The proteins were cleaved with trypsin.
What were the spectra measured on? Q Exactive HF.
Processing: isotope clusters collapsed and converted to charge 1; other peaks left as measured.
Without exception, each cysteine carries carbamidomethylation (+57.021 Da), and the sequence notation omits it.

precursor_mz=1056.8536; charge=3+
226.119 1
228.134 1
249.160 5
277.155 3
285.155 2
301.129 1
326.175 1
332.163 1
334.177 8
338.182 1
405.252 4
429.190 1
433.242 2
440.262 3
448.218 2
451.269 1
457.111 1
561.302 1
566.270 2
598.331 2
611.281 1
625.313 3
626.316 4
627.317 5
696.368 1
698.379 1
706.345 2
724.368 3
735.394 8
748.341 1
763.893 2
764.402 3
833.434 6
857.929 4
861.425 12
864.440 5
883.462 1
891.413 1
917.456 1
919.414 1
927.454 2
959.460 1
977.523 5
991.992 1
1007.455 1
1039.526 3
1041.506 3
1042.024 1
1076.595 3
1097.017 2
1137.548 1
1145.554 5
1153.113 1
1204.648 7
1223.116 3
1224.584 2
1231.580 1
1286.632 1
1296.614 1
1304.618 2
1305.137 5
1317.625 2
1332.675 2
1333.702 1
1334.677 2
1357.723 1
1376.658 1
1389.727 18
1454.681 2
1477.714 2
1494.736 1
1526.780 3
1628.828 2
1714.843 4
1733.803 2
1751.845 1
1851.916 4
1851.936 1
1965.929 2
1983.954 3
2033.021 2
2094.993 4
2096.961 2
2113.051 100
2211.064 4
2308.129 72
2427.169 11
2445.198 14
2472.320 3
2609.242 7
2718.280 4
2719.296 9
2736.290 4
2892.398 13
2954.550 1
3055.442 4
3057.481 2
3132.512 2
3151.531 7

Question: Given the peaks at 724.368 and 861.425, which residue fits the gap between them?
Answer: With a residue mass of 137.059, histidine (H) matches the gap of 137.057.

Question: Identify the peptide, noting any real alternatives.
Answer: LYGVQYHPEVMHSTHGQQVLEHFLYR, probability 99%

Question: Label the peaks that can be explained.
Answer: {"338.182": "y(2)", "451.269": "y(3)", "598.331": "y(4)", "735.394": "y(5)", "864.440": "y(6)", "977.523": "y(7)", "1076.595": "y(8)", "1204.648": "y(9)", "1389.727": "y(11)", "1526.780": "y(12)", "763.893": "y(12)²⁺", "1714.843": "y(14)", "857.929": "y(14)²⁺", "1851.916": "y(15)", "991.992": "y(16)²⁺", "1041.506": "y(17)²⁺", "2211.064": "y(18)", "2308.129": "y(19)", "2445.198": "y(20)", "1223.116": "y(20)²⁺", "1304.618": "y(21)²⁺", "2736.290": "y(22)", "2892.398": "y(24)", "3055.442": "y(25)", "277.155": "b(2)", "334.177": "b(3)", "433.242": "b(4)", "561.302": "b(5)", "724.368": "b(6)", "861.425": "b(7)", "1317.625": "b(11)", "1454.681": "b(12)", "2718.280": "b(23)", "917.456": "y(15)-H2O²⁺", "1965.929": "y(16)-NH3", "1097.017": "y(18)-H2O²⁺", "1145.554": "y(19)-H2O²⁺", "2427.169": "y(20)-H2O", "2719.296": "y(22)-NH3", "706.345": "b(6)-H2O", "249.160": "a(2)", "405.252": "a(4)", "696.368": "a(6)", "833.434": "a(7)", "228.134": "int. VQ", "285.155": "int. GVQ", "301.129": "int. YH", "429.190": "int. QYH", "448.218": "int. YGVQ", "764.402": "y(12)²⁺+i"}

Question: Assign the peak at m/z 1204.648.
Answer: That's y(9) at m/z 1204.648, in other words the last 9 residues (QVLEHFLYR), charge 1+.

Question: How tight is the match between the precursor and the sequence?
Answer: Calculated m/z: 1056.8539; error: -0.3 ppm.

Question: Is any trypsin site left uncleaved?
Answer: None were missed.